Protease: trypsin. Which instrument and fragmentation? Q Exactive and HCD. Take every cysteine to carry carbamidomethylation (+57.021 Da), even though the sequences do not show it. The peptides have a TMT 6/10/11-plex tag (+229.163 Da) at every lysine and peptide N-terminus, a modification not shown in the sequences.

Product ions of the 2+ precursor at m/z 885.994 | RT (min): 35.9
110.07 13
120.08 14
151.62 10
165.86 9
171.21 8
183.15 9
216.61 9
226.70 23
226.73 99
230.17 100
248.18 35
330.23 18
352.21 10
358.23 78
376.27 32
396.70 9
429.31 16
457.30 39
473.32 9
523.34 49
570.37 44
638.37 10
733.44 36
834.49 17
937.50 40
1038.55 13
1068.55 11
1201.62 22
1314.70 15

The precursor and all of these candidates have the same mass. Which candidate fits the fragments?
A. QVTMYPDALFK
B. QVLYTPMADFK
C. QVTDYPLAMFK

Chosen: B (QVLYTPMADFK). Compare the matched b and y ions: 5 for A, 12 for B and 5 for C.

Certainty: almost certain
Matched peaks:
120.08 → imm F
230.17 → cleaved tag
330.23 → a1
358.23 → b1
376.27 → y1
429.31 → a2
457.30 → b2
523.34 → y2
570.37 → b3
638.37 → y3
733.44 → b4
834.49 → b5
937.50 → y6
1038.55 → y7
1201.62 → y8
1314.70 → y9